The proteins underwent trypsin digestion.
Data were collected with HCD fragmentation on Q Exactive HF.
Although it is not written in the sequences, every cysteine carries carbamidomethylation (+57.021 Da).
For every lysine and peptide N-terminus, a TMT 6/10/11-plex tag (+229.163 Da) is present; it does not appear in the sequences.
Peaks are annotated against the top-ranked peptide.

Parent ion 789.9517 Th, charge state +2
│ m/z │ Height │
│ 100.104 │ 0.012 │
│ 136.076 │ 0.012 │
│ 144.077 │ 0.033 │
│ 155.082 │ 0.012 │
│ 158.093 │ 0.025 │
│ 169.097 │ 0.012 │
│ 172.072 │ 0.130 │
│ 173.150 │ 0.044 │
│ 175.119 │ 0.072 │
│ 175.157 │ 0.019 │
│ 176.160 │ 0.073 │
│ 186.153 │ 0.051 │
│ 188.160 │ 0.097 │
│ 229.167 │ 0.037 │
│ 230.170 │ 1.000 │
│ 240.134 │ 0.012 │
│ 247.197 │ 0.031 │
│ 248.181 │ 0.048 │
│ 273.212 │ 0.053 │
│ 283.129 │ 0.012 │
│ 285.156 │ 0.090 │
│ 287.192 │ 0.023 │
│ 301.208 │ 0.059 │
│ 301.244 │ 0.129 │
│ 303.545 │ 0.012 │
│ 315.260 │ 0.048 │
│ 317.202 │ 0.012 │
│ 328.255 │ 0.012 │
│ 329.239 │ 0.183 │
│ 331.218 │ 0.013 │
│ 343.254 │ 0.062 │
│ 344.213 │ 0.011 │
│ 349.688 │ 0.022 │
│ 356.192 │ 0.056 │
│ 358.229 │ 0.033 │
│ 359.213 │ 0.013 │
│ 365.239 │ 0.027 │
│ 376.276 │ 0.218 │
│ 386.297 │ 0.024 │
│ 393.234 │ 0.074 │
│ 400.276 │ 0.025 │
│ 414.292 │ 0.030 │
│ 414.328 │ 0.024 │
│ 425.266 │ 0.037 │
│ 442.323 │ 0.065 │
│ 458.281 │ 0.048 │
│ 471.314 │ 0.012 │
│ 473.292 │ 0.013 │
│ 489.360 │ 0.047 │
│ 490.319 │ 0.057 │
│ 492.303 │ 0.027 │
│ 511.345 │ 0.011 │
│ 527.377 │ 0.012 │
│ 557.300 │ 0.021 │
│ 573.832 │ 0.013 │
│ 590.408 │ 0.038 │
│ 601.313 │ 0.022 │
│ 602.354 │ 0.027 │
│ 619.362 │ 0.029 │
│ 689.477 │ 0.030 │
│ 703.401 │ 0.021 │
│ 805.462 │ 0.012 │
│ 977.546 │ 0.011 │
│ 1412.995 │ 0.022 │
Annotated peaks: 376.28 y1; 490.32 y2; 619.36 y3; 805.46 y5; 977.55 y7; 329.24 b1; 442.32 b2; 602.35 b3; 703.40 b4; 473.29 y2-NH3; 301.24 a1; 414.33 a2; 230.17 intact tag
Sequence: VICTASVENK [firm, 99%]
Formula: C62[13C]8H121N15[15N]2O21S
Theoretical neutral mass: 1577.8853 Da
Share of listed intensity explained: 50%
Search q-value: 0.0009
Residues the ladder does not order: S6-V7